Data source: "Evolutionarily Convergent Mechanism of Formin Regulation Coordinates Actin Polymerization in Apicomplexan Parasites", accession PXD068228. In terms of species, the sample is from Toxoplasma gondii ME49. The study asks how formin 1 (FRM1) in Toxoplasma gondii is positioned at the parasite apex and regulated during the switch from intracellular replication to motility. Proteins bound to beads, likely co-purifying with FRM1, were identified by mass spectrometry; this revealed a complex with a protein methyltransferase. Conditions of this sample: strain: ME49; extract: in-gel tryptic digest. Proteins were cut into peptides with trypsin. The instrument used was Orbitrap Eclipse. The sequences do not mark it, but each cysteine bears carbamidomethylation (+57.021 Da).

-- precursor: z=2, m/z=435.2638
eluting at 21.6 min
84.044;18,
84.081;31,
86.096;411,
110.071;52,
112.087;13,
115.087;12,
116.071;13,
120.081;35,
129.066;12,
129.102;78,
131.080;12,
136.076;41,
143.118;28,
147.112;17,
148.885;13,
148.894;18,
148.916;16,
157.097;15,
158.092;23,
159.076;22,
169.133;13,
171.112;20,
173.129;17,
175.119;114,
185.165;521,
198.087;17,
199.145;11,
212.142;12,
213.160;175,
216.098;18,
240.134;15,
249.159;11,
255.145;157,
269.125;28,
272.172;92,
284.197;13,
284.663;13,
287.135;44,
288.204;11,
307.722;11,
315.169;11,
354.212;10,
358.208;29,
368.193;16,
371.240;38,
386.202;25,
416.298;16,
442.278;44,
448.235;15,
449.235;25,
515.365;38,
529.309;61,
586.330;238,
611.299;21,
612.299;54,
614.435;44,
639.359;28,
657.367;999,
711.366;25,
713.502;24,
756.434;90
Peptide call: LVAGSAVPR (0.99)
Modifications: none; Error: -0.0 ppm; Share of listed intensity explained: 80%; Organism: Toxoplasma gondii; Observed mass: 868.513 Da
Peak identities: 657.367 -> y7+; 185.165 -> a2+; 86.096 -> imm(L/I); 586.330 -> y6+; 213.160 -> b2+; 255.145 -> y2-NH3+; 175.119 -> y1+; 272.172 -> y2+; 756.434 -> y8+; 529.309 -> y5+; 442.278 -> y4+; 287.135 -> int. AGSA; 371.240 -> y3+; 639.359 -> y7-H2O+; 143.118 -> int. VA-CO; 158.092 -> y1-NH3+; 159.076 -> int. SA; 171.112 -> int. VA; 216.098 -> int. AGS; 198.087 -> int. AGS-H2O; 112.087 -> imm(R-NH3); 284.663 -> y6-H2O++; 284.197 -> b3+; 131.080 -> int. SA-CO; 129.066 -> int. AG; 315.169 -> int. VAGS; 354.212 -> y3-NH3+